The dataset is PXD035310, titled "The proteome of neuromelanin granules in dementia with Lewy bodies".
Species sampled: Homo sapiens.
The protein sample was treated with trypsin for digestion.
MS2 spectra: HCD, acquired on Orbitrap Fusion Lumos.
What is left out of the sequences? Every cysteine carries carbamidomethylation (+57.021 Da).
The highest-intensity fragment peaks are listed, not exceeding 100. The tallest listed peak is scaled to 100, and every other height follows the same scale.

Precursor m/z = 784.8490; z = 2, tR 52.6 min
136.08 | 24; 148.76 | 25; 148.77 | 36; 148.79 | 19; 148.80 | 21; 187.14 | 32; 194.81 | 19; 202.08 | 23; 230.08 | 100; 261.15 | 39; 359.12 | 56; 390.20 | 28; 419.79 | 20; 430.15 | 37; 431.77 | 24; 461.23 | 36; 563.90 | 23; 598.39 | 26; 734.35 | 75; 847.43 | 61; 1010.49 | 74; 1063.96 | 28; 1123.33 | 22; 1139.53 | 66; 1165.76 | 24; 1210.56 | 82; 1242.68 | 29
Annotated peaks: 136.08 = immonium Y | 202.08 = a2 | 230.08 = b2 | 261.15 = y2 | 359.12 = b3 | 390.20 = y3 | 430.15 = b4 | 461.23 = y4 | 734.35 = y6 | 847.43 = y7 | 1010.49 = y8 | 1139.53 = y9 | 1210.56 = y10
Possible identities:
* NDEAEYICIAENK (secure)
Mods: only the fixed ones; Theoretical neutral mass: 1567.6824 Da; Precursor error: +0.6 ppm; Share of listed intensity explained: 67%; Bonds covered: 9 of 12; Species: Homo sapiens; Stretches of unproven order: N1-D2, C8-I9, N12-K13